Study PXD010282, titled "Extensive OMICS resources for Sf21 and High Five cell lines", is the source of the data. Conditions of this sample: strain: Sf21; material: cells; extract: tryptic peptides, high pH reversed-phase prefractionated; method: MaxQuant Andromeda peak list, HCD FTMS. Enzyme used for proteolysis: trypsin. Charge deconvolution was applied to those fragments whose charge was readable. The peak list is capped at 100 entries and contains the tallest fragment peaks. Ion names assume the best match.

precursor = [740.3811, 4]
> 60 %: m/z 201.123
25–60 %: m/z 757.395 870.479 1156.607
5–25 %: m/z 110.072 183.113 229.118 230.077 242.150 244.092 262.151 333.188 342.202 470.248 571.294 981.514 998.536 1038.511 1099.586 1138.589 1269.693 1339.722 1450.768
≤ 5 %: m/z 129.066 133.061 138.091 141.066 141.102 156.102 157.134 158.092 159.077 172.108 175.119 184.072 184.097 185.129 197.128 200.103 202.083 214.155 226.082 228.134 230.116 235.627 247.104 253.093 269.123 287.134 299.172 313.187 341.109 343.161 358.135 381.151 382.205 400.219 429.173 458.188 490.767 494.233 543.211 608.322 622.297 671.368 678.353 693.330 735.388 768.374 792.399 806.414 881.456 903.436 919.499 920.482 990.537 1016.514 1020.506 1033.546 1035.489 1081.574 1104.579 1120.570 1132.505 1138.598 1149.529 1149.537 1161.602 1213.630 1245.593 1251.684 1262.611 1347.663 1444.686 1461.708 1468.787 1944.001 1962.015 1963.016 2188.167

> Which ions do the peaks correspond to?
ion	m/z
y1	175.119
y2	262.151
y3	333.188
y4	470.248
y4^2	235.627
y5	571.294
y7	757.395
y8	870.479
y9	998.536
y10	1099.586
y11	1156.607
y12	1269.693
y14	1468.787
y18	1962.015
y18^2	981.514
y20	2188.167
b2	229.118
b3	343.161
b4	458.188
y1-NH3	158.092
y9-H2O^2	490.767
y10-H2O	1081.574
y11-H2O	1138.598
y12-H2O	1251.684
y14-H2O	1450.768
y18-H2O	1944.001
a2	201.123
internal GT-H2O	141.066
internal AL-CO	157.134
internal GT	159.077
internal QA-CO	172.108
internal AL	185.129
internal QA	200.103
internal ND-CO	202.083
internal QI-CO	214.155
internal LN	228.134
internal ND	230.077
internal TQ	230.116
internal QI	242.150
internal DQ	244.092
internal HD	253.093
internal GTQ-H2O	269.123
internal GTQ	287.134
internal NAL	299.172
internal IQA	313.187
internal NDQ	358.135
internal HDQ	381.151
internal LGTQ	400.219
internal DQNA	429.173
internal LHDQ	494.233
immonium H	110.072
y18 M+1	1963.016

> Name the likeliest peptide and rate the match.
DLNDQNALLHDQIQALGTQLSVTHASR
Confidence: firm
Other possibilities: -

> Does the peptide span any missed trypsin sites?
None present.